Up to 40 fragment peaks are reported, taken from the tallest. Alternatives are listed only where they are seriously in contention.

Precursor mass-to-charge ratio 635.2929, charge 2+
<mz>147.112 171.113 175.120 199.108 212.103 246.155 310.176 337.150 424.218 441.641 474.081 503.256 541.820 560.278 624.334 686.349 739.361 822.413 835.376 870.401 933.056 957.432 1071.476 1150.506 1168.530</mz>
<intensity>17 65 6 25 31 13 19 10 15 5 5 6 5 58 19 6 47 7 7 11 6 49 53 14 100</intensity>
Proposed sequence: TPNSMDSLNYK (0.99)
Elemental formula: C53H84N14O20S
Mass error: +0.4 ppm
Share of listed intensity explained: 75%
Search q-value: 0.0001
Taxon: Caenorhabditis elegans
Neutral mass: 1268.571 Da
Residues whose order the peaks leave open: S7-L8
Marked peaks:
y1+: 147.112
y2+: 310.176
y3+: 424.218
y5+: 624.334
y6+: 739.361
y7+: 870.401
y8+: 957.432
y9+: 1071.476
y10+: 1168.530
b2+: 199.108
a2+: 171.113
int(PN): 212.103

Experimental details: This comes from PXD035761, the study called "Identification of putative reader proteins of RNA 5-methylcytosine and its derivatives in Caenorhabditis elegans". The sample comes from Caenorhabditis elegans. Sample details: material: whole worm lysate, RNA bait pulldown; time: gravid adult; medium: NGM plates with E. coli HB101. enzyme=trypsin. Acquired on Q Exactive. Fragments with a clear isotope pattern were recalculated as singly charged ions.